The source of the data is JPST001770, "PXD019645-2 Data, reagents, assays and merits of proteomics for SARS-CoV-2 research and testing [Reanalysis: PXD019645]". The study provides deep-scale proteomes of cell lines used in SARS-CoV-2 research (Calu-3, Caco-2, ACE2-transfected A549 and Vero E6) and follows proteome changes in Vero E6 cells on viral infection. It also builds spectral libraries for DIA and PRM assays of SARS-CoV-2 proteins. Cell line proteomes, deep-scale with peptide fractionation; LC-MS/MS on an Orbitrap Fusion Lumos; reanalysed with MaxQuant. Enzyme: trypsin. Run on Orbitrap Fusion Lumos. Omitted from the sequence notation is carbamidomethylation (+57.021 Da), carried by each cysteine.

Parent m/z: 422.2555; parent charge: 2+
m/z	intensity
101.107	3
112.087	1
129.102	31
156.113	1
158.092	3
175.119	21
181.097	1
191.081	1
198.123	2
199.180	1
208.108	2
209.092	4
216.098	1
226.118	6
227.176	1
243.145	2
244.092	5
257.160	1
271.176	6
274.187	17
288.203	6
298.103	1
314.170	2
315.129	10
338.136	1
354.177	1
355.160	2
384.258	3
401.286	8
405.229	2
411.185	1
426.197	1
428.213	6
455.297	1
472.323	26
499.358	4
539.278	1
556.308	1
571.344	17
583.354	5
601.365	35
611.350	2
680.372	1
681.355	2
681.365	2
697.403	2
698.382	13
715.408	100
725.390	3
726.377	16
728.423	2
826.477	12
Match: KNEALIR 99%
Monoisotopic mass: 842.4974 Da; Matched intensity: 68%; Measured neutral mass: 842.496 Da; Residues the ladder does not order: none
Peak annotations:
y1: 175.119
y2: 288.203
y3: 401.286
y4: 472.323
y5: 601.365
y6: 715.408
b2: 243.145
b5: 556.308
y1-NH3: 158.092
y2-NH3: 271.176
y3-NH3: 384.258
y4-NH3: 455.297
y5-H2O: 583.354
y6-H2O: 697.403
y6-NH3: 698.382
b2-NH3: 226.118
b3-H2O: 354.177
b3-NH3: 355.160
b4-NH3: 426.197
b5-NH3: 539.278
a1: 101.107
int(LI-CO): 199.180
int(NE-CO): 216.098
int(LI): 227.176
int(NE): 244.092
int(EAL): 314.170
int(NEA): 315.129
int(NEAL): 428.213
imm R-NH3: 112.087